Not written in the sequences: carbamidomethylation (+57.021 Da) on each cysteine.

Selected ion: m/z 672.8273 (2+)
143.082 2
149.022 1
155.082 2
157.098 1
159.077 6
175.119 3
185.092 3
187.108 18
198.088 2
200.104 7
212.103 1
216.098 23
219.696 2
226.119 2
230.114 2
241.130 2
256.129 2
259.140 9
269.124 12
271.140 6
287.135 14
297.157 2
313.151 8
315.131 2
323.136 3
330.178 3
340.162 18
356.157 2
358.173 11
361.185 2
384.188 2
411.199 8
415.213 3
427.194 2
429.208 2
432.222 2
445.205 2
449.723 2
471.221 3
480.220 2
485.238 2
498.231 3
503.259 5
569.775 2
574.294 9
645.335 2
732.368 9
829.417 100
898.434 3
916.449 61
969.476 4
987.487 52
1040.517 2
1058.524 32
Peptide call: SAGAAASPSAAAAGER
Estimated confidence: 0.99
PTMs: none
Formula: C53H89N19O22
Matched intensity: 88%
Cleavages seen: 13 of 15
Taxon: Mus musculus
What each peak is: internal AA at 143.082 | internal SP-CO at 157.098 | b2 at 159.077 | y1 at 175.119 | internal SP at 185.092 | b3-H2O at 198.088 | internal AGA at 200.104 | internal AAS-H2O at 212.103 | b3 at 216.098 | internal AAS at 230.114 | internal ASP at 256.129 | a4 at 259.140 | b4-H2O at 269.124 | internal AGAA at 271.140 | b4 at 287.135 | a5 at 330.178 | b5-H2O at 340.162 | b5 at 358.173 | y3 at 361.185 | b6-H2O at 411.199 | y9++ at 415.213 | b6 at 429.208 | y4 at 432.222 | y10-H2O++ at 449.723 | b7-H2O at 498.231 | y5 at 503.259 | y6 at 574.294 | y7 at 645.335 | y8 at 732.368 | y9 at 829.417 | y10-H2O at 898.434 | y10 at 916.449 | y11-H2O at 969.476 | y11 at 987.487 | y12-H2O at 1040.517 | y12 at 1058.524

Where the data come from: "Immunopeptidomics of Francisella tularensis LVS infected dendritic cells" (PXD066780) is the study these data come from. A protease was not used on the sample before the peptides were measured. The mass spectrometer was Q Exactive.